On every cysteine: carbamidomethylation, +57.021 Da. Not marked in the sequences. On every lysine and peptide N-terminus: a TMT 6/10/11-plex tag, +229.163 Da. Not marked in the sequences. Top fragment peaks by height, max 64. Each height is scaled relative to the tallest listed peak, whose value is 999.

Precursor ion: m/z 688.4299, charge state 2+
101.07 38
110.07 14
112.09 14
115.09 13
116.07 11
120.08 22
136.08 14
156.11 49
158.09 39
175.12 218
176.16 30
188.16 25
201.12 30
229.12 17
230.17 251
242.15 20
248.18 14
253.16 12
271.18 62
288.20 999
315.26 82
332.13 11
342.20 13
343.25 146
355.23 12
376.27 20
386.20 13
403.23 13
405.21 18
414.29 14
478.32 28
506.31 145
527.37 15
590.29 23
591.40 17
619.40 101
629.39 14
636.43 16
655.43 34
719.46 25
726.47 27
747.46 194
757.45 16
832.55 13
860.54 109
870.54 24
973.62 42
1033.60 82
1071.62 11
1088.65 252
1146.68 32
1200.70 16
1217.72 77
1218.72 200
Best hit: LYLQLLDIR [firm]
Formula: C62[13C]4H111N14[15N]O16
Mass error: +1.1 ppm
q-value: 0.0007
Observed mass: 1374.845 Da
Order not shown by the fragments: none
Fragment annotation: 288.20 = y2, 1088.65 = b7, 230.17 = cleaved tag, 175.12 = y1, 747.46 = b4, 343.25 = b1, 506.31 = b2, 860.54 = b5, 619.40 = b3, 1033.60 = y8, 315.26 = a1, 271.18 = y2-NH3, 973.62 = b6, 158.09 = y1-NH3, 101.07 = imm Q, 201.12 = internal-LD-CO, 478.32 = a2, 719.46 = a4, 870.54 = y7, 242.15 = internal-LQ, 405.21 = internal-YLQ, 229.12 = internal-LD, 591.40 = a3, 757.45 = y6, 629.39 = y5, 136.08 = imm Y, 112.09 = imm R-NH3, 342.20 = internal-LLD, 386.20 = y3-NH3, 403.23 = y3, 832.55 = a5, 355.23 = internal-LQL, 1071.62 = b7-NH3

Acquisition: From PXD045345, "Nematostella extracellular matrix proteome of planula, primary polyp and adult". Organism(s): Nematostella vectensis. Conditions of this sample: material: decellularized mesoglea (extracellular matrix). Digestion protease: trypsin. Acquisition was done on Q Exactive.